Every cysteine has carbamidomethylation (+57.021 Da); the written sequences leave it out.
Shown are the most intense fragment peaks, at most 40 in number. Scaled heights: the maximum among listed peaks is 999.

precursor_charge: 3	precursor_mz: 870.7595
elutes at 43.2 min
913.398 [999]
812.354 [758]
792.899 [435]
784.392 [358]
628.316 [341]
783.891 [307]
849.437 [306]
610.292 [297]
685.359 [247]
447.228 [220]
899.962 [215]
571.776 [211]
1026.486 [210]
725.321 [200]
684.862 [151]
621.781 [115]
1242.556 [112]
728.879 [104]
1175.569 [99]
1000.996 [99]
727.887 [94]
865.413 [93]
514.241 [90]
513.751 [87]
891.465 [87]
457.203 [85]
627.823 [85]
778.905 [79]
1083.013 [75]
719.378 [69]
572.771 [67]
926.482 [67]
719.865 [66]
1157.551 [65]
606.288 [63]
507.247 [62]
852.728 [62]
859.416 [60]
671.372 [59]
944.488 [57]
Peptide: WILDRN[+0.9840]DVEILSEITSDYGQSR [85%]
PTMs: deamidation on N6 | Chemical formula: C113H176N30O41 | Calculated mass: 2609.2609 Da | Precursor mass error: -1.6 ppm
Explained peaks: 447.228 is y(4); 610.292 is y(5); 725.321 is y(6); 812.354 is y(7); 913.398 is y(8); 457.203 is y(8)++; 1026.486 is y(9); 513.751 is y(9)++; 1242.556 is y(11); 621.781 is y(11)++; 507.247 is b(8)++; 571.776 is b(9)++; 628.316 is b(10)++; 684.862 is b(11)++; 792.899 is b(13)++; 849.437 is b(14)++; 899.962 is b(15)++; 1000.996 is b(17)++; 719.378 is b(12)-H2O++; 719.865 is b(12)-NH3++; 783.891 is b(13)-H2O++; 784.392 is b(13)-NH3++; 685.359 is b(11)++ iso1

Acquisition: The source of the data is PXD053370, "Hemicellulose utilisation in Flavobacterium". This sample is of Flavobacterium sp. F52 origin. Sample conditions: strain: DSM2064 (UW101); material: whole cells; medium: minimal A medium with xyloglucan. The proteins were cleaved with trypsin. The spectra were recorded on Orbitrap Fusion.